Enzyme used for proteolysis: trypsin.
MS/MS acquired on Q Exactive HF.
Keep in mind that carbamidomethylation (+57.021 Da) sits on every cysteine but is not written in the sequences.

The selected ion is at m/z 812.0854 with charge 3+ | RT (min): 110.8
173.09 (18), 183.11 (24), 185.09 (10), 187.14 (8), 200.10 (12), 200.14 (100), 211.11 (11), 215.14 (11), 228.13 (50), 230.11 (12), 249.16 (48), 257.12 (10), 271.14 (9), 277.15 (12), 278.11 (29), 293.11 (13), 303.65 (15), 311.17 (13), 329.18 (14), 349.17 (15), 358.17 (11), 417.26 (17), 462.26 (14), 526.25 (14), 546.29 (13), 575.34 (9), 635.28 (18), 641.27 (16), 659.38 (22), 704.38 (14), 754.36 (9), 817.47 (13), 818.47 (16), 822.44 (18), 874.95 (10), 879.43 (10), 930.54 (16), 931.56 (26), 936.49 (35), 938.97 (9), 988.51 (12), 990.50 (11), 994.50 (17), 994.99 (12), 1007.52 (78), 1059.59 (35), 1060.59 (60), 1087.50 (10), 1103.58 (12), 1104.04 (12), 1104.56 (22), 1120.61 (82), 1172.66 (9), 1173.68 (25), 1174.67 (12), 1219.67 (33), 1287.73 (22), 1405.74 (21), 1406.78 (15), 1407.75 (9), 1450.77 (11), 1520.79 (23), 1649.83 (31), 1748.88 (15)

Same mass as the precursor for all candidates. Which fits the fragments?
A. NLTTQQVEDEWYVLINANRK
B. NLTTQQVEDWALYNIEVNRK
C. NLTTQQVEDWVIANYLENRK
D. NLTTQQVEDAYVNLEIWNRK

C

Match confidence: 0.99
Fragment ions: [(200.14, "a2"), (1120.61, "y9"), (1007.52, "y8"), (228.13, "b2"), (249.16, "YL-CO internal"), (936.49, "y7"), (1219.67, "y10"), (1649.83, "y13"), (278.11, "NY internal"), (1520.79, "y12"), (659.38, "y5"), (1405.74, "y11"), (822.44, "y6"), (994.50, "y16-NH3(2+)"), (417.26, "y3"), (1748.88, "y14"), (329.18, "b3"), (311.17, "b3-H2O"), (546.29, "y4"), (1103.58, "y9-NH3"), (277.15, "YL internal"), (230.11, "TQ internal"), (1104.04, "y18(2+)"), (211.11, "b2-NH3"), (358.17, "TQQ internal"), (990.50, "y8-NH3"), (215.14, "LT internal"), (874.95, "y14(2+)"), (257.12, "QQ internal"), (938.97, "y15(2+)"), (187.14, "LT-CO internal")]